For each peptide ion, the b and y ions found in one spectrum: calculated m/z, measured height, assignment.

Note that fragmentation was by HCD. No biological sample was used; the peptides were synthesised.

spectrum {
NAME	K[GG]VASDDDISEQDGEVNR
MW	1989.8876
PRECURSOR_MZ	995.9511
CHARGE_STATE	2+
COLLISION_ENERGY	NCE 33
#Mass	Relative (%)	Annotation
1748.757	10	y16
1649.688	100	y15
1578.651	48	y14
1491.619	25	y13
1376.592	30	y12
1261.566	28	y11
1146.539	49	y10
1033.454	92	y9
946.422	23	y8
817.380	35	y7
689.321	21	y6
615.310	6	b5
574.294	94	y5
413.251	39	b3
388.230	22	y3
342.214	28	b2
289.162	12	y2
175.119	12	y1
}

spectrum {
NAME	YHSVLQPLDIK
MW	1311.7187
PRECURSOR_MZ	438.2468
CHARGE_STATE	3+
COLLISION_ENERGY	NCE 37
#Mass	Relative (%)	Annotation
728.373	1	b6
600.314	18	b5
585.361	50	y5
488.308	13	y4
487.230	27	b4
388.162	54	b3
375.224	24	y3
357.213	1	y6++
301.130	100	b2
293.184	6	y5++
260.197	59	y2
147.113	37	y1
}

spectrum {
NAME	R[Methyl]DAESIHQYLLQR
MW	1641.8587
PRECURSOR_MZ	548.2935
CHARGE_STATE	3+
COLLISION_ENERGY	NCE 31
#Mass	Relative (%)	Annotation
957.526	15	y7
823.406	18	b7
820.468	83	y6
736.878	2	y12++
734.881	2	b12++
692.409	77	y5
686.347	100	b6
679.365	4	y11++
670.852	5	b11++
614.309	14	b10++
579.325	4	y9++
573.263	27	b5
557.767	22	b9++
529.346	31	y4
486.231	10	b4
479.267	44	y7++
476.236	61	b8++
416.262	17	y3
412.206	46	b7++
303.178	6	y2
287.135	1	b5++
286.151	7	b2
175.119	17	y1
}

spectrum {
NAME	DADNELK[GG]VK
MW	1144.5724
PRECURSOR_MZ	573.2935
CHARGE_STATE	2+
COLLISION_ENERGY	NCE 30
#Mass	Relative (%)	Annotation
1030.553	13	y8
999.474	8	b8
959.516	95	y7
844.489	64	y6
730.446	61	y5
658.268	9	b6
601.403	100	y4
545.184	17	b5
515.780	24	y8++
488.319	82	y3
480.261	19	y7++
422.748	6	y6++
416.141	11	b4
302.098	48	b3
246.181	56	y2
187.071	64	b2
147.113	64	y1
}

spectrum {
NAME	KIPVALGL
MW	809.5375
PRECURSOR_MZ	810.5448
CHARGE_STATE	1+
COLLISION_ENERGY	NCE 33
#Mass	Relative (%)	Annotation
682.450	6	y7
679.450	4	b7
622.429	11	b6
569.366	100	y6
509.345	11	b5
472.313	2	y5
373.245	17	y4
339.239	4	b3
302.207	9	y3
242.186	6	b2
189.123	13	y2
132.102	4	y1
}

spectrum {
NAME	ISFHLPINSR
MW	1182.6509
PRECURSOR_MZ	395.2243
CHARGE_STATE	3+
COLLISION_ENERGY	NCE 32
#Mass	Relative (%)	Annotation
836.474	5	y7
699.415	24	y6
598.335	2	b5
586.331	100	y5
535.791	4	y9++
492.275	1	y8++
489.278	9	y4
485.251	12	b4
418.741	11	y7++
376.194	21	y3
293.669	8	y5++
262.151	4	y2
201.123	2	b2
175.119	6	y1
}

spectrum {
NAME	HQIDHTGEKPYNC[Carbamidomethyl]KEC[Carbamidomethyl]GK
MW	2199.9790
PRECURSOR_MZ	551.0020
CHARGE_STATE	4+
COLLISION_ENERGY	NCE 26
#Mass	Relative (%)	Annotation
785.853	71	y13++
781.333	10	y6
735.329	100	y12++
688.647	83	y17+++
685.632	22	b17+++
666.625	10	b16+++
653.812	7	b11++
645.961	46	y16+++
642.297	10	y10++
631.295	20	b5
621.302	7	y5
613.281	10	b15+++
578.250	20	y9++
570.267	41	b14+++
569.924	59	y14+++
524.238	39	y13+++
494.236	41	b4
493.208	15	y4
459.707	7	b8++
391.170	12	y6++
366.675	39	b6++
364.165	7	y3
316.151	61	b5++
266.125	22	b2
204.134	7	y2
147.113	12	y1
}

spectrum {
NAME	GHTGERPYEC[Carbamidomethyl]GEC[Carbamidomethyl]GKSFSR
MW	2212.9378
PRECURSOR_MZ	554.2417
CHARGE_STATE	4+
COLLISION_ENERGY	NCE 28
#Mass	Relative (%)	Annotation
841.398	2	y7
795.807	4	b14++
788.830	2	y13++
767.296	1	b13++
687.281	5	b12++
681.368	5	y6
673.960	100	y17+++
640.277	35	y16+++
624.346	2	y5
622.759	2	b11++
621.270	1	y15+++
594.250	5	y10++
578.256	1	y14+++
514.235	1	y9++
496.251	16	y4
421.203	11	y7++
409.219	4	y3
296.135	9	b3
195.088	39	b2
}

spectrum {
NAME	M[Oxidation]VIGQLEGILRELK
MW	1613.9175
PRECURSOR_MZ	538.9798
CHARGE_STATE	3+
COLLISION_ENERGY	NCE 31
#Mass	Relative (%)	Annotation
1255.737	2	y11
1070.657	8	y9
957.573	14	y8
828.530	22	y7
771.509	2	y6
734.448	15	y13++
684.914	100	y12++
678.371	2	b12++
658.425	8	y5
628.372	77	y11++
599.861	5	y10++
545.341	2	y4
535.832	14	y9++
479.290	6	y8++
414.769	5	y7++
389.239	2	y3
360.195	12	b3
260.197	16	y2
247.111	27	b2
147.113	12	y1
}